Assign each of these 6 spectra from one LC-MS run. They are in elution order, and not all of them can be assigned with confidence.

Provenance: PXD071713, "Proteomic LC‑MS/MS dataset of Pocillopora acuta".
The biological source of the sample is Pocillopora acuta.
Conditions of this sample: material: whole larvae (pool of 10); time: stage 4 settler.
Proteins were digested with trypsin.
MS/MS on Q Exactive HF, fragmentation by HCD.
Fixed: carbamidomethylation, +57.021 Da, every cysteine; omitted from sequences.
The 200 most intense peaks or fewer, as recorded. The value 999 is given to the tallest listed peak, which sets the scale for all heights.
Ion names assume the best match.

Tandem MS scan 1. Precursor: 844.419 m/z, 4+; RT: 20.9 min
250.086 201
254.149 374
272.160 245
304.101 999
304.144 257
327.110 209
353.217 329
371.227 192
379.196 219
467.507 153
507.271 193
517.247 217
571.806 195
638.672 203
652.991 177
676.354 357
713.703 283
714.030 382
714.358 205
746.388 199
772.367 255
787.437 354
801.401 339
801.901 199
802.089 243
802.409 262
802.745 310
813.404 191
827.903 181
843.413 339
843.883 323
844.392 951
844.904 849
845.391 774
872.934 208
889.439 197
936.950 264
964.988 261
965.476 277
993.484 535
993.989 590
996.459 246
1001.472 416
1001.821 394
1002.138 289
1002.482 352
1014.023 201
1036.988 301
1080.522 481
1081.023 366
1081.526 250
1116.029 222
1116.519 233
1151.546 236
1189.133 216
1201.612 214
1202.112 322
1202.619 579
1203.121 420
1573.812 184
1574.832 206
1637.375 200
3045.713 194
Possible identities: no confident match
Observed mass: 3373.647 Da

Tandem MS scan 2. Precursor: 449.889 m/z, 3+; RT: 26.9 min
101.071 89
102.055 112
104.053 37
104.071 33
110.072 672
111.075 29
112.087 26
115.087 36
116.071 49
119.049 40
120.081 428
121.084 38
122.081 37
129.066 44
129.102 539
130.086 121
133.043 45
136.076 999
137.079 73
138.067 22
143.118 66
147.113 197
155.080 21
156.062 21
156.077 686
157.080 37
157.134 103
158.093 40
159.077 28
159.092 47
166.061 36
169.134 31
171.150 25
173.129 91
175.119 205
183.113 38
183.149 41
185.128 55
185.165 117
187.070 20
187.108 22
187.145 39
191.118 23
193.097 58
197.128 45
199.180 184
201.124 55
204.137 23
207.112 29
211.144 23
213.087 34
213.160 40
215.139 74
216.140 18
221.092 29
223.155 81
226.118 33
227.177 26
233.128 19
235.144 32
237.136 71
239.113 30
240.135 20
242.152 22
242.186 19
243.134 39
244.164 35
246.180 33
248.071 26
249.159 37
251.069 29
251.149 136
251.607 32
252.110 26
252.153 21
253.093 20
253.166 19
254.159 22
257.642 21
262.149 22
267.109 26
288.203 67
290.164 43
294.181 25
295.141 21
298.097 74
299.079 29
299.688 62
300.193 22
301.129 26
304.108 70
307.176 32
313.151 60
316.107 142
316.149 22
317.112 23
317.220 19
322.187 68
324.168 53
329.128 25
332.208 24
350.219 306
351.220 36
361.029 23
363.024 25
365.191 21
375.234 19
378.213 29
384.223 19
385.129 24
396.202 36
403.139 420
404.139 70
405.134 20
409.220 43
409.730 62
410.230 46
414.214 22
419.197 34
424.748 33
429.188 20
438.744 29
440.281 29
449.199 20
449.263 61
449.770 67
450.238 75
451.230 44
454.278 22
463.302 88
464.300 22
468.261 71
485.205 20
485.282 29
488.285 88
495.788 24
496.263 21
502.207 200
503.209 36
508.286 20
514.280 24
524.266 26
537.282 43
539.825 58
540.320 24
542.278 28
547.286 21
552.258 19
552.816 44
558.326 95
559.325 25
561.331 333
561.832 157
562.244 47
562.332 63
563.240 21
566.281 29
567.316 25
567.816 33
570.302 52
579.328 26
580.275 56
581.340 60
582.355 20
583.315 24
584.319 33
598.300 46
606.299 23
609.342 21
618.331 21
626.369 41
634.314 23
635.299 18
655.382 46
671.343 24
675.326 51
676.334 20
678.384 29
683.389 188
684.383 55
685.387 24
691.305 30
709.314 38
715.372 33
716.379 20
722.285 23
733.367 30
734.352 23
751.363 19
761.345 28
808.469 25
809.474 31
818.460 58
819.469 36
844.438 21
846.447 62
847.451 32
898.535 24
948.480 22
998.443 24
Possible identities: unknown
Observed mass: 1346.645 Da

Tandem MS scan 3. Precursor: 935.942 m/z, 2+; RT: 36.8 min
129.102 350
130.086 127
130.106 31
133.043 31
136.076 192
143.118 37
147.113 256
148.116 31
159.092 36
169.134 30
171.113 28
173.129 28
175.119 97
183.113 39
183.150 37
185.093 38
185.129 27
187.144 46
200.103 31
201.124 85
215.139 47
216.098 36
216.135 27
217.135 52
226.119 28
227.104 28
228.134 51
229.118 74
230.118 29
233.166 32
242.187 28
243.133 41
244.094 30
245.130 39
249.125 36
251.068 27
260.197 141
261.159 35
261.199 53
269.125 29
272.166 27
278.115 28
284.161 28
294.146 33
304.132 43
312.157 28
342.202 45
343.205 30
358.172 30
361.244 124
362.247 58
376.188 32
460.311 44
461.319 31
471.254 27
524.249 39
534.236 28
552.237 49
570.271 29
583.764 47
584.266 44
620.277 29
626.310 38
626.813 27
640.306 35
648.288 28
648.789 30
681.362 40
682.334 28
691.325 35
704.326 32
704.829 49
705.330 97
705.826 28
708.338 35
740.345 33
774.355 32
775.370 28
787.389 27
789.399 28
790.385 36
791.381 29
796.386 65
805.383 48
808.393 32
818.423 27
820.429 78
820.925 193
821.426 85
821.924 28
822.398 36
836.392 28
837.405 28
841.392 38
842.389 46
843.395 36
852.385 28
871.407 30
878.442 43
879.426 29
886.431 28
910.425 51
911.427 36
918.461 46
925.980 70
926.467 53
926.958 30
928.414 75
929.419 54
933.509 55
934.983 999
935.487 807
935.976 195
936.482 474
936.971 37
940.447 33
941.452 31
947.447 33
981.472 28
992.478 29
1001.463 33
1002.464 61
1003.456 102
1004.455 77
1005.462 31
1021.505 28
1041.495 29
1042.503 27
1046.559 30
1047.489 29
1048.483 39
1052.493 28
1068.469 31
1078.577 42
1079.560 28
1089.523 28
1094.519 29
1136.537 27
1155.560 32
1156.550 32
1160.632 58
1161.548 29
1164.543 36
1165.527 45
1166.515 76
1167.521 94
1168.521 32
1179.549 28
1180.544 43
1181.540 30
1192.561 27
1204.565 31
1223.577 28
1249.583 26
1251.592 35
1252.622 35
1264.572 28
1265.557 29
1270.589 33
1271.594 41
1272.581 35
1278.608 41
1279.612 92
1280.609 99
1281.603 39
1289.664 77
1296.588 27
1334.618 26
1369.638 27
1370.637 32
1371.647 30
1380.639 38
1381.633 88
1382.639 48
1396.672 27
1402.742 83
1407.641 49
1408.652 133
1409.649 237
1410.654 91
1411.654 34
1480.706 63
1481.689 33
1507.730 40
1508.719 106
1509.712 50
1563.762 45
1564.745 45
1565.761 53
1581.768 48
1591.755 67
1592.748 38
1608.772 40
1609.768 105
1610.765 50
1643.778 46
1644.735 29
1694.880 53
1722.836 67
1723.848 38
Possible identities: unknown
Observed mass: 1869.869 Da

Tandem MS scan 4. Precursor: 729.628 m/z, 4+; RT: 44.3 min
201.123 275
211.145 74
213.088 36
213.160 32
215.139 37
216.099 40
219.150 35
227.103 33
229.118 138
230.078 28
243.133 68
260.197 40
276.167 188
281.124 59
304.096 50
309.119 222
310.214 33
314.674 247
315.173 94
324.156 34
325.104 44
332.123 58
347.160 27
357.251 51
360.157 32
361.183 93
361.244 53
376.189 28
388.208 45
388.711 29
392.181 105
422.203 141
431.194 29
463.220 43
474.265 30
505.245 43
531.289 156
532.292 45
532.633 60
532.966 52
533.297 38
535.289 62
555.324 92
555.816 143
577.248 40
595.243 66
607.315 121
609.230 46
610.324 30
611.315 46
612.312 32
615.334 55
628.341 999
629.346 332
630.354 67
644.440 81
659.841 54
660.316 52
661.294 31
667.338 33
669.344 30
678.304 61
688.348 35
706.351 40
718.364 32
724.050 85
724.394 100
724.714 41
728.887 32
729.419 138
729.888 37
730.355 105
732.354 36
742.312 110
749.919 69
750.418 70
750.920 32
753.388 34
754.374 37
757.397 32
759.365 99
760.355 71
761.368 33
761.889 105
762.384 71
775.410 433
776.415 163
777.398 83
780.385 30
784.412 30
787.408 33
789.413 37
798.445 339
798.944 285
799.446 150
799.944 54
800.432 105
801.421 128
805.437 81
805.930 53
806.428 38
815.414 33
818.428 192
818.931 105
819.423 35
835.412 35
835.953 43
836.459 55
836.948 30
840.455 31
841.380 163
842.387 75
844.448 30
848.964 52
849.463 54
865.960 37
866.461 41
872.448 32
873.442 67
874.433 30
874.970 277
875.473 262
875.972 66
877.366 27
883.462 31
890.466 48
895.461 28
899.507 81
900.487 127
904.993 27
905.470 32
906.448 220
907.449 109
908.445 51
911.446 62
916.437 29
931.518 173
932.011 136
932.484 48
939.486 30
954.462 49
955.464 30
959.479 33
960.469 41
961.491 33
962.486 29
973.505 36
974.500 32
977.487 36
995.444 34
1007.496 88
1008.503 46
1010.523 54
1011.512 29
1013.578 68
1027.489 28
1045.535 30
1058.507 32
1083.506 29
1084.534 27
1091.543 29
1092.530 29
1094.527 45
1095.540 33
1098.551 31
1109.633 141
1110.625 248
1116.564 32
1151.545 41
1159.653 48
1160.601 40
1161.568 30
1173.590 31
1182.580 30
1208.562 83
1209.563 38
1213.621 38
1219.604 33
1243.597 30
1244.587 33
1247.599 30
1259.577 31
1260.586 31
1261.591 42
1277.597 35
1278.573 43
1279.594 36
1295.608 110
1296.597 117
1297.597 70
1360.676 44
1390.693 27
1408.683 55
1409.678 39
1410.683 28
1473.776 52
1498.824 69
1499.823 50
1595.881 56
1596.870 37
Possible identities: no reliable match
Observed mass: 2914.483 Da
Part of the spectrum fits: DLYANTVLSGGSTMFPGIADR, charge 3, m/z 729.02; its peaks: b2 229.118, y3 361.183, b3 392.181, b4 463.220, y4 474.265, y5 531.289, y6 628.341, y7 775.410, b8 890.466, y8 906.448, y9 1007.496, b11 1091.543, y10 1094.527, y11 1151.545, y13 1295.608, y14 1408.683

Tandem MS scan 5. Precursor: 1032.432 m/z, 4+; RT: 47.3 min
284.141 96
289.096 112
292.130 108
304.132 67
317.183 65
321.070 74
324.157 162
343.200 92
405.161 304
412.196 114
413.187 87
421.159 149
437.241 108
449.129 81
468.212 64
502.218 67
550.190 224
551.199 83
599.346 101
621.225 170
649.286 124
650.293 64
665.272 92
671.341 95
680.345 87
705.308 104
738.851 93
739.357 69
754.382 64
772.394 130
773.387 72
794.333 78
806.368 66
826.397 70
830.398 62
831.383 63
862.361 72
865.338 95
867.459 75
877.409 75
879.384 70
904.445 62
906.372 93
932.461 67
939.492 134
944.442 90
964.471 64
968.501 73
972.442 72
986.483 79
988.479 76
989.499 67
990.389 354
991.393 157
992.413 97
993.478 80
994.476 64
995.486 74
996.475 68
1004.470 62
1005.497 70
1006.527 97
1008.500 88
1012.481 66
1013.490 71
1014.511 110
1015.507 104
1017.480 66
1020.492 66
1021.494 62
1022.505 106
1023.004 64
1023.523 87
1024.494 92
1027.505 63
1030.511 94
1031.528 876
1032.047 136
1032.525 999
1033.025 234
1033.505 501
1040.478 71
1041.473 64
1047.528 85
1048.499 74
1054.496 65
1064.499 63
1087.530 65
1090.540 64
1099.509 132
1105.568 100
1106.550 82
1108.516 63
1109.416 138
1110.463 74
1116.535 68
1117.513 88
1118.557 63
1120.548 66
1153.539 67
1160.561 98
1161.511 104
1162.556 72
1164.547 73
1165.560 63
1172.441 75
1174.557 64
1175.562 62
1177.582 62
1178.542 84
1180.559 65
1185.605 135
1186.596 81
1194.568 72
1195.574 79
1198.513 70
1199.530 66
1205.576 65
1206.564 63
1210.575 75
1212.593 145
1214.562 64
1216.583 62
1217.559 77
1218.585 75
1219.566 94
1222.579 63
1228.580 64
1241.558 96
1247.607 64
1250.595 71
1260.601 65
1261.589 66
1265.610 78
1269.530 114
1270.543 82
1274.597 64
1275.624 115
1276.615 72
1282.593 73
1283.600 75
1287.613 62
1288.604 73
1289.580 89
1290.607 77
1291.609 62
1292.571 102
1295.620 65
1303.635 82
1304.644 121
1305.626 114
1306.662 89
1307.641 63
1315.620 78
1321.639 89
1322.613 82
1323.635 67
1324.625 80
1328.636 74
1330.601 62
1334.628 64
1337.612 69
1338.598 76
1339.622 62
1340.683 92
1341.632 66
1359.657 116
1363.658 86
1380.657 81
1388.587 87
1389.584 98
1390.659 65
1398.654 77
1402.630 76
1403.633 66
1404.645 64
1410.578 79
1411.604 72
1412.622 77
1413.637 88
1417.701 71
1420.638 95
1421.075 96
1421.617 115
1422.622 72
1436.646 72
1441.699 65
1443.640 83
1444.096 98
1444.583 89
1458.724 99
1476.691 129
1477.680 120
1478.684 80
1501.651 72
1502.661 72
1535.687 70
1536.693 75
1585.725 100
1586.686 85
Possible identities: no peptide assigned
Observed mass: 4125.699 Da

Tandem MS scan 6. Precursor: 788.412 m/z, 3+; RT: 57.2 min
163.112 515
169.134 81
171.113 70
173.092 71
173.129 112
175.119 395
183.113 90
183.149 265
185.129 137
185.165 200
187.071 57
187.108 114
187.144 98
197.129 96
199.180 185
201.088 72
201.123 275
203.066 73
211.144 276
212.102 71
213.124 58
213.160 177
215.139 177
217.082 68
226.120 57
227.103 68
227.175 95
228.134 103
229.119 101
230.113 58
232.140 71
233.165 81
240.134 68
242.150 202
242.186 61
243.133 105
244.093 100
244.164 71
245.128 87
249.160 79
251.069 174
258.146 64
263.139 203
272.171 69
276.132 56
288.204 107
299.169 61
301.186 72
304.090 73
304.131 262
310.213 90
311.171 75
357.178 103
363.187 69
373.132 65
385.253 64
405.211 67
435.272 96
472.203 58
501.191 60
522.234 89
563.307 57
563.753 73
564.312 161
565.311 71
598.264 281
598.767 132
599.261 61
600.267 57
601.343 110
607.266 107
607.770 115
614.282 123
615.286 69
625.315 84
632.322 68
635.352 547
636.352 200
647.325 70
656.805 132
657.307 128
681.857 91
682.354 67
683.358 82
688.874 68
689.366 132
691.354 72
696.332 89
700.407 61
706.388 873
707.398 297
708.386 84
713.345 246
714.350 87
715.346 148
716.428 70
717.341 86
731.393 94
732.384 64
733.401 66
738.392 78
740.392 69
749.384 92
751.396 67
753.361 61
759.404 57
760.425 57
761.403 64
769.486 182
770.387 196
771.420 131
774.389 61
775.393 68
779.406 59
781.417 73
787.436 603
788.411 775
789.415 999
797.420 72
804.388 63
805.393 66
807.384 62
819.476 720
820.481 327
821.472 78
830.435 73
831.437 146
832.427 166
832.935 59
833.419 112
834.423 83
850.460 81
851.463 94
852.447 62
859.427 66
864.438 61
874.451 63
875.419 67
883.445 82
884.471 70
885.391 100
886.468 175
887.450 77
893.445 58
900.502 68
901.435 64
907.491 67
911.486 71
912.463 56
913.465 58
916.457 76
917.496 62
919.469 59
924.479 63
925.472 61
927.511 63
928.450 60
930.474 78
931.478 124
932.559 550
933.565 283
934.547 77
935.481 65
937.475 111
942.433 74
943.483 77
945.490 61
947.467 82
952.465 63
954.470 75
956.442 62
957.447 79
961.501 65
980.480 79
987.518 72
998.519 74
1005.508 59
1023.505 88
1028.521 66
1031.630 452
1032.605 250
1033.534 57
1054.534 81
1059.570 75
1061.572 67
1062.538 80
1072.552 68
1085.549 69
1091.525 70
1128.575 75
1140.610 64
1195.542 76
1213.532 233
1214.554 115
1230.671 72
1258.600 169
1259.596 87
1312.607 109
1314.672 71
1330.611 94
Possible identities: not identified
Observed mass: 2362.214 Da